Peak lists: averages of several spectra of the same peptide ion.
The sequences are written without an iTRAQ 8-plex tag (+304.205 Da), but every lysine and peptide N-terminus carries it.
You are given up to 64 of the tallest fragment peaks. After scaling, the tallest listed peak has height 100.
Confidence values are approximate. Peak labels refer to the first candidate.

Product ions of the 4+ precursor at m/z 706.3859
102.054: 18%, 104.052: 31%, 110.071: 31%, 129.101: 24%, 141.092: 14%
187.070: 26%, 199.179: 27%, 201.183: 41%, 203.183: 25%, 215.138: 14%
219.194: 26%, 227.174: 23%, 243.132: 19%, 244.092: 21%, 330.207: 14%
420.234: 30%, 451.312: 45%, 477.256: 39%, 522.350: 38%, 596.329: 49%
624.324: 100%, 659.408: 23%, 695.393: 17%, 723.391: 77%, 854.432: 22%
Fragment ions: y1 at 451.31, y2 at 522.35, y3 at 659.41, y3 2+ at 330.21, b1 at 420.23, b2 at 477.26, b3 at 624.32, b4 at 723.39, b5 at 854.43, a3 at 596.33, a4 at 695.39, internal GE at 187.07, internal LL-CO at 199.18, internal LE-CO at 215.14, internal LL at 227.17, internal LE at 243.13, internal GEG at 244.09, immonium E at 102.05, immonium M at 104.05, immonium H at 110.07
Likeliest peptide: DGFVMGEGAGVLLLEELEHAK - 0.90
PTMs: only the fixed ones; Elemental formula: C112[13C]14H204N30[15N]2O38S; Calculated monoisotopic mass: 2821.5145 Da; From protein: 3-oxoacyl-[acyl-carrier-protein] synthase II, chloroplastic (KAS2, Q9C9P4); Protein's organism: Arabidopsis thaliana; Residues whose order the peaks leave open: G6-E18

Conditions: The sample originates from Arabidopsis thaliana. Spectra were acquired by HCD fragmentation.